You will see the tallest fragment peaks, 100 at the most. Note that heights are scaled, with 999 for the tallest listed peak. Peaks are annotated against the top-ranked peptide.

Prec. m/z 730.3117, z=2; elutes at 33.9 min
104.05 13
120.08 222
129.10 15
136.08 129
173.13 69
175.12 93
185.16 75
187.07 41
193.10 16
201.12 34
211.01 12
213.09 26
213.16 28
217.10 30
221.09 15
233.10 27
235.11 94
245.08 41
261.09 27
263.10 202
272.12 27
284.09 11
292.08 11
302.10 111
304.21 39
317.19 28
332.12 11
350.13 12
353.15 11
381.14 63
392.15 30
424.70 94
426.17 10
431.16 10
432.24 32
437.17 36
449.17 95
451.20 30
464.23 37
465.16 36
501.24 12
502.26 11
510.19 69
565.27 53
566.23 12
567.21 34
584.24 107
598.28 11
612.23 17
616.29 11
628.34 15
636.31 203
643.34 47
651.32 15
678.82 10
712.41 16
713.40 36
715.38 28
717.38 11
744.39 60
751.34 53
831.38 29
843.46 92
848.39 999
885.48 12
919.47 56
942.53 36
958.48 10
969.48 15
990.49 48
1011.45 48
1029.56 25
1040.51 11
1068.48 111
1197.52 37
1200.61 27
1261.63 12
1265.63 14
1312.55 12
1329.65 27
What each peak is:
  848.39 y8
  120.08 F immonium
  636.31 y6
  263.10 b2
  136.08 Y immonium
  302.10 internal DEG
  1068.48 y10
  584.24 a5
  449.17 b4
  424.70 y8++
  235.11 a2
  175.12 y1
  565.27 y5
  751.34 y7
  1011.45 y9
  187.07 internal EG
  245.08 internal DE
  1197.52 y11
  464.23 y4
  465.16 internal DEGY
  392.15 b3
  831.38 y8-NH3
  233.10 internal TM
  213.09 internal PD
  612.23 b5
  193.10 internal GY-CO
  221.09 internal GY
  104.05 M immonium
  350.13 internal EGY
  1312.55 y12
  284.09 internal DEG-H2O
  332.12 internal EGY-H2O
  431.16 b4-H2O
Sequences that fit:
1) FDEGYPDATGTMR (99%)
Molecular formula: C62H90N16O23S; Monoisotopic mass: 1458.6085 Da; Error: +0.2 ppm; Share of listed intensity explained: 69%; Protein's organism: Synechocystis sp.; Observed mass: 1458.609 Da; Order not shown by the fragments: G10-M12

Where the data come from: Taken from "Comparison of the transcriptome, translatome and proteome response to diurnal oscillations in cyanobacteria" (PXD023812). The analysed material came from Synechocystis sp. PCC 6803 substr. GT-I. Recorded for this sample: strain: PCC 6803 substrain GT-I; material: cells; medium: BG-11; setting: turbidostat photobioreactor, artificial day-night light regime, 7% CO2. The peptides come from proteins digested with trypsin. Acquisition details: instrument Q Exactive HF, fragmentation HCD.